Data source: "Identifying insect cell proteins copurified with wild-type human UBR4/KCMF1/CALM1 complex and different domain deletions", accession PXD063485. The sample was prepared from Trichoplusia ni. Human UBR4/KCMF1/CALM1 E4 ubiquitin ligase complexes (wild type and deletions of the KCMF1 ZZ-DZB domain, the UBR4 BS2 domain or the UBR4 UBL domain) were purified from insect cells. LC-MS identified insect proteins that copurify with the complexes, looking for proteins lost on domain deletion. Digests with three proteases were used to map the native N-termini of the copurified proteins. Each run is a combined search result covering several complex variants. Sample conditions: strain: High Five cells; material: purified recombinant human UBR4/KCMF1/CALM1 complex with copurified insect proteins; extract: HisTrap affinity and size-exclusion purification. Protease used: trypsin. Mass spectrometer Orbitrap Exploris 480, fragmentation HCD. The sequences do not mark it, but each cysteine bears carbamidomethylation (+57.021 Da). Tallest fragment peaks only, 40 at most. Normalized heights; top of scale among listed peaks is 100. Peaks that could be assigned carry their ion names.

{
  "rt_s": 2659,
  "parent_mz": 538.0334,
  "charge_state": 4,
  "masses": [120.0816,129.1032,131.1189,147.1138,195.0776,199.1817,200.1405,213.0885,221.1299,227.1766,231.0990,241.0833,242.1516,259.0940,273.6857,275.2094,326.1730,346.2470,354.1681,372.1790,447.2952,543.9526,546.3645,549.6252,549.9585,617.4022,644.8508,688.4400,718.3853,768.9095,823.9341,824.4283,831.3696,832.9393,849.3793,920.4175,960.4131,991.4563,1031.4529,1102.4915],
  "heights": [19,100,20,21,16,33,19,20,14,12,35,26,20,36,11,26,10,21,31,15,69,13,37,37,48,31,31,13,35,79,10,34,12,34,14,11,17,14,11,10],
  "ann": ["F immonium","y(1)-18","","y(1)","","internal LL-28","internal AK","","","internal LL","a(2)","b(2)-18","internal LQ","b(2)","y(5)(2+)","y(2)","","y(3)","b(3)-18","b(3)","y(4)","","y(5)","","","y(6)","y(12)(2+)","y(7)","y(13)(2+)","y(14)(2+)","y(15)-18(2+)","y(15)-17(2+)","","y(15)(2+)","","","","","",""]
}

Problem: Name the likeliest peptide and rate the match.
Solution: {"EELLQTFAREDEAAVTAKK": 0.99}